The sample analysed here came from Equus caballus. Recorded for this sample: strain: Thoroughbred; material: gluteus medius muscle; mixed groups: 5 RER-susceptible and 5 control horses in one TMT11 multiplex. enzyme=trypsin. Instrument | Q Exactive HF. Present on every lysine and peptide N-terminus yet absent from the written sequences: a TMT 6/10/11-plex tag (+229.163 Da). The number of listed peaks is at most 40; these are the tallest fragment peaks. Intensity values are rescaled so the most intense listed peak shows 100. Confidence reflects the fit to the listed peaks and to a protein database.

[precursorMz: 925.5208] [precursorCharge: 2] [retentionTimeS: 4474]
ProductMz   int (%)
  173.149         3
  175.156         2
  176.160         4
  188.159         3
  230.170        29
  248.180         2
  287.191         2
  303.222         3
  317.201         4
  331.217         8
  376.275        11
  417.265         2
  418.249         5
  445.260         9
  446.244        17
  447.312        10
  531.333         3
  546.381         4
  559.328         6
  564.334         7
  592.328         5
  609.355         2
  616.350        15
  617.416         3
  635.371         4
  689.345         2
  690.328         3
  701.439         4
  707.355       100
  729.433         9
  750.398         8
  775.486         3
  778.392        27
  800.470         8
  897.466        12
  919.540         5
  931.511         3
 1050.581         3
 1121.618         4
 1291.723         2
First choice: SEIGIAMGSGTAVAK, probability 0.99
Modified residues: only the fixed ones
Chemical formula: C74[13C]8H142N18[15N]2O25S
Theoretical neutral mass: 1849.0385 Da
Error: -6.2 ppm
Matched intensity: 42%
Bond coverage: 12 of 14
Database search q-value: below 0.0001
Species: Equus caballus
Measured neutral mass: 1849.027 Da
Residues whose order the peaks leave open: G8-S9, G10-T11
Assignments:
230.170	whole tag
446.244	b2
616.350	b4
376.275	y1
447.312	y2
729.433	b5
800.470	b6
559.328	b3
418.249	a2
919.540	y8
317.201	b1
701.439	y5-NH3
546.381	y3
1121.618	y10
531.333	a3
1050.581	y9
617.416	y4
931.511	b7
775.486	y6
1291.723	y12